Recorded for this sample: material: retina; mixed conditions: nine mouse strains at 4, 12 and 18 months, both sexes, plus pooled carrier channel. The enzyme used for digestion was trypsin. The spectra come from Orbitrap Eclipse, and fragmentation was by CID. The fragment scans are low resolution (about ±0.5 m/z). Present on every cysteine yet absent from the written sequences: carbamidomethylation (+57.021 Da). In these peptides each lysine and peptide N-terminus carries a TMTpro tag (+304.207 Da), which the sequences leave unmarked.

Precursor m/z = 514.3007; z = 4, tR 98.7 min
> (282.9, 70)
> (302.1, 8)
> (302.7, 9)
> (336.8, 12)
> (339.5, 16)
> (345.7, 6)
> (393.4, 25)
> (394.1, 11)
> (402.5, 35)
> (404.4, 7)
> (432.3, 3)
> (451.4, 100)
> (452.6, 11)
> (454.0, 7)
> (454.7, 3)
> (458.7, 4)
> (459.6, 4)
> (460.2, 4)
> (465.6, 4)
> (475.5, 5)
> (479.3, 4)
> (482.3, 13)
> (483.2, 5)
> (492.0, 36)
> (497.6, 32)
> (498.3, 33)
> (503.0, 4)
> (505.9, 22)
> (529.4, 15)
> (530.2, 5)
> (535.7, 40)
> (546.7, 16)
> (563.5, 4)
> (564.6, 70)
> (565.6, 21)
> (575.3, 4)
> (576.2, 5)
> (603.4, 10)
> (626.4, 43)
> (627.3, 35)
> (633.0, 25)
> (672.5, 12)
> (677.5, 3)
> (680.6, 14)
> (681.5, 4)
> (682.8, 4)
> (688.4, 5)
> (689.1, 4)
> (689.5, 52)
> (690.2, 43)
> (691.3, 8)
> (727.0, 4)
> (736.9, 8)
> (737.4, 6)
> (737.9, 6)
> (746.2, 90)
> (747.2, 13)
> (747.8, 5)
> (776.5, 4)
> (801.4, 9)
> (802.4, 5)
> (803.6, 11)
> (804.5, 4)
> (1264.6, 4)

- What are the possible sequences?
  VAQSLCGEDLIIK
Reliability: 0.99

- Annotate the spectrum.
  - y2(2+), 282.9
- y3(2+), 339.5
- b5(2+), 402.5
- b1, 404.4
- y1, 451.4
- y1 M+1, 452.6
- b2, 475.5
- b6(2+), 482.3
- y7(2+), 546.7
- y2, 564.6
- y2 M+1, 565.6
- b3, 603.4
- y8(2+), 626.4
- b9(2+), 633.0
- b4-18, 672.5
- y3, 677.5
- b10-18(2+), 680.6
- b10(2+), 689.5
- b11(2+), 746.2
- b5, 803.6
- b5 M+1, 804.5
- b9, 1264.6

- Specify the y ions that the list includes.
  y1, y2, y3, y7 and y8.

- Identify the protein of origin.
  TAR DNA-binding protein 43 (Tardbp, Q921F2), residues 239 to 251.

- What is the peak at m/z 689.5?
  Ion b10(2+) is the peak at m/z 689.5: the first 10 residues (VAQSLCGEDL), charge 2+.